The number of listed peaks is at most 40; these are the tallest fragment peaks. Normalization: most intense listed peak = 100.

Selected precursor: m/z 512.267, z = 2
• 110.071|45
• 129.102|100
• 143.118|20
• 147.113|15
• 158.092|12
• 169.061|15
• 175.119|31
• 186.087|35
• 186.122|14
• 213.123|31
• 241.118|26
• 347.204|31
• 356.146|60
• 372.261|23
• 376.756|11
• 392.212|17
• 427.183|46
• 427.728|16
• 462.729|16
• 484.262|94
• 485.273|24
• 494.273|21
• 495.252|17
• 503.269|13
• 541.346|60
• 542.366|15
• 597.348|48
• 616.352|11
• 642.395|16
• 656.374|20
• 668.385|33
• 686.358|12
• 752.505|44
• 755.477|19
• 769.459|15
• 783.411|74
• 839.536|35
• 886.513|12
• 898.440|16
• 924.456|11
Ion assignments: y4+ (484.26), y7+ (783.41), b3+ (356.15), y5+ (597.35), b4+ (427.18), immonium H (110.07), y6+ (668.39), a2+ (213.12), y3+ (347.20), y1+ (175.12), b2+ (241.12), y7++ (392.21), y8+ (898.44), y1-NH3+ (158.09)
Possible identities:
1) [Delta:H(2)C(2)]-VDDALHATR - 80%
2) something else - 20%
Observed mass: 1022.519 Da

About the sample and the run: The sample analysed here came from Akkermansia muciniphila ATCC BAA-835. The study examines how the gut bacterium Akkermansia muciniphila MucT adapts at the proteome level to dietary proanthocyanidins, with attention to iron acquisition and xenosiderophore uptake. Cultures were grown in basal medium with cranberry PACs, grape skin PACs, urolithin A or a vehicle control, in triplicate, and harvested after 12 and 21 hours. Recorded for this sample: strain: MucT (ATCC BAA-835); material: cells; medium: basal medium; treatment: vehicle control; time: 12 h. The protease here was trypsin. Fragmentation by HCD; spectra measured on Orbitrap Exploris 480.